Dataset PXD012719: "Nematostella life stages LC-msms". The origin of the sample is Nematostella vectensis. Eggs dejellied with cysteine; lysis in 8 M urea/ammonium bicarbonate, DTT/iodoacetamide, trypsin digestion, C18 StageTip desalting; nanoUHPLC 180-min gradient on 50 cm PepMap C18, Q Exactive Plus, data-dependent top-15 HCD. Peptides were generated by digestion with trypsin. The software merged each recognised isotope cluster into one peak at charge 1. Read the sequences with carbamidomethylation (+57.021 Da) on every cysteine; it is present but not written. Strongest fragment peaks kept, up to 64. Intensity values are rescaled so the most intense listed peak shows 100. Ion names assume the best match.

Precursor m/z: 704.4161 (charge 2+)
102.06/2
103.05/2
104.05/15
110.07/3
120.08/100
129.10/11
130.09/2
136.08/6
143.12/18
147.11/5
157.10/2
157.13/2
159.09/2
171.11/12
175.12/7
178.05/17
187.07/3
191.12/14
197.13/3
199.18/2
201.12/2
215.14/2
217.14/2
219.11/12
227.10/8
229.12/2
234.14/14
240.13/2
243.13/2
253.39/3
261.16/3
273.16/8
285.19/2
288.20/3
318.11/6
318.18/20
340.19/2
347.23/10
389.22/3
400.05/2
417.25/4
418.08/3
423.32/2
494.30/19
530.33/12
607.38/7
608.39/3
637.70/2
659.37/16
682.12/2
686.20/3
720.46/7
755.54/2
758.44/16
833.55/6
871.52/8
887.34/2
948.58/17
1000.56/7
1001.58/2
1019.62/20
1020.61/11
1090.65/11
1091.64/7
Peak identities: F immonium = 120.08 | y_9 = 1019.62 | b_3 = 318.18 | y_4 = 494.30 | a_2 = 143.12 | y_8 = 948.58 | int. FA-CO = 191.12 | y_2 = 234.14 | int. FA = 219.11 | b_2 = 171.11 | y_1-H2O = 129.10 | y_10 = 1090.65 | y_3 = 347.23 | y_6 = 720.46 | y_5 = 607.38 | y_7 = 833.55 | y_1 = 147.11 | b_4 = 389.22 | int. AD = 187.07 | int. LF = 261.16 | int. DL = 229.12 | y_1-NH3 = 130.09 | int. LS = 201.12
Top candidate: GLFAADLLLFLSK - very high, 99%
Modifications: none
Calculated monoisotopic mass: 1406.8173 Da
Precursor error: +0.2 ppm
Bond coverage: 11 of 12
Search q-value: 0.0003
From protein: Biliverdin reductase catalytic domain-containing protein (NEMVEDRAFT_v1g220734, A7T143)
Organism: Nematostella vectensis